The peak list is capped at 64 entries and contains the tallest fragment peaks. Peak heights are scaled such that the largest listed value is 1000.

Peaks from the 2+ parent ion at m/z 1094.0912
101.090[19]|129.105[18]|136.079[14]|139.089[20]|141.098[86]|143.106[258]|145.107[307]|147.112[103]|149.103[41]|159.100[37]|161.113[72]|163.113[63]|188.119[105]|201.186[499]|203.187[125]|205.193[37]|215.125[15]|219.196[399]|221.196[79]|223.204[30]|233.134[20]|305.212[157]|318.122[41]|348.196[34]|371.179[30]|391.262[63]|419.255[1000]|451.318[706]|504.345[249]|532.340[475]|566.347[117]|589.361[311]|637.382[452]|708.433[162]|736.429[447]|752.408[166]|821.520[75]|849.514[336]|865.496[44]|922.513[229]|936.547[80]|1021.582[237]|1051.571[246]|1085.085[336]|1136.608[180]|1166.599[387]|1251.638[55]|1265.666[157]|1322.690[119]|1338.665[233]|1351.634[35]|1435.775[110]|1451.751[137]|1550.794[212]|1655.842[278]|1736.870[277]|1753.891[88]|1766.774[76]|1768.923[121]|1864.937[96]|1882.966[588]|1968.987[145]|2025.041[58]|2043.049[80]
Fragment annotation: 451.318 [y1+] | 566.347 [y2+] | 637.382 [y3+] | 752.408 [y4+] | 865.496 [y5+] | 922.513 [y6+] | 1021.582 [y7+] | 1136.608 [y8+] | 1251.638 [y9+] | 1338.665 [y10+] | 1451.751 [y11+] | 1655.842 [y13+] | 1768.923 [y14+] | 419.255 [b1+] | 532.340 [b2+] | 589.361 [b3+] | 736.429 [b4+] | 849.514 [b5+] | 936.547 [b6+] | 1051.571 [b7+] | 1166.599 [b8+] | 1265.666 [b9+] | 1322.690 [b10+] | 1435.775 [b11+] | 1550.794 [b12+] | 1736.870 [b14+] | 391.262 [a1+] | 504.345 [a2+] | 708.433 [a4+] | 821.520 [a5+] | 1085.085 [parent-H2O++] | 305.212 [intact tag]
Hits:
- (+304.21)-NIGFISDDVGLDADK(+304.21), 0.99
PTMs: an iTRAQ 8-plex tag on the N-terminus and an iTRAQ 8-plex tag on K15
Formula: C82[13C]14H155N23[15N]2O32
Monoisotopic mass: 2186.1680 Da
Error: -0.1 ppm
Share of listed intensity explained: 69%
Cleavages seen: 14 of 14
From protein: S-adenosylmethionine synthase (LLUT_LOCUS3428, A0AAV1VZF0)
Residues: 76-90
Precursor neutral mass: 2186.168 Da
Order not shown by the fragments: none

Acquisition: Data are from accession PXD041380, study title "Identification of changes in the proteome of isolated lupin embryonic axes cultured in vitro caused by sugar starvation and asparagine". Species listed for the study: Lupinus albus and Lupinus mutabilis. Experimental condition: material: embryonic axes; time: 96 h in vitro culture; medium: Heller medium. Proteins were cut into peptides with trypsin. Spectra were acquired on Q Exactive.